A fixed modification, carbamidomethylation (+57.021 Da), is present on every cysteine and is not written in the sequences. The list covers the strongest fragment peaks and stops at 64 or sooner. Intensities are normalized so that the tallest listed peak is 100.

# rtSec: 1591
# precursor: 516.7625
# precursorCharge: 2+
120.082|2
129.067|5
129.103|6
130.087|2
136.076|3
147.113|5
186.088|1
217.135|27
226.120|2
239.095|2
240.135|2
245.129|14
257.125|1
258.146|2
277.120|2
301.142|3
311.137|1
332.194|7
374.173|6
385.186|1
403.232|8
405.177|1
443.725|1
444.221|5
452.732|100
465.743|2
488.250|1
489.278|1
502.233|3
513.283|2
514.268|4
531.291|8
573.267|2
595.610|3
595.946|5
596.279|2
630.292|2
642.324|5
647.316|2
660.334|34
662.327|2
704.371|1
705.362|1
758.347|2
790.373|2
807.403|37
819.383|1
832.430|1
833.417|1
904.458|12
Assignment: GAPFEQAGQK
Confidence in the match: almost certain
Calculated mass: 1031.5036 Da | Explained intensity: 90% | Bonds covered: 9 of 9 | Taxon: Homo sapiens
Fragment ions: 452.732 (y8++), 807.403 (y7), 660.334 (y6), 217.135 (int PF-CO), 245.129 (int PF), 904.458 (y8), 403.232 (y4), 531.291 (y5), 332.194 (y3), 129.103 (y1-H2O), 374.173 (int PFE), 444.221 (y8-NH3++), 147.113 (y1), 642.324 (y6-H2O), 129.067 (b2), 514.268 (y5-NH3), 502.233 (b5), 226.120 (b3), 130.087 (y1-NH3), 758.347 (b8), 120.082 (imm(F)), 573.267 (int PFEQA), 258.146 (y2-NH3), 790.373 (y7-NH3), 630.292 (b6), 277.120 (int FE), 443.725 (y8-H2O++), 257.125 (int QAG), 186.088 (int GQ), 405.177 (int FEQ), 385.186 (int QAGQ), 488.250 (y9++)

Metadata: The sample comes from Homo sapiens. Fragmentation method: HCD.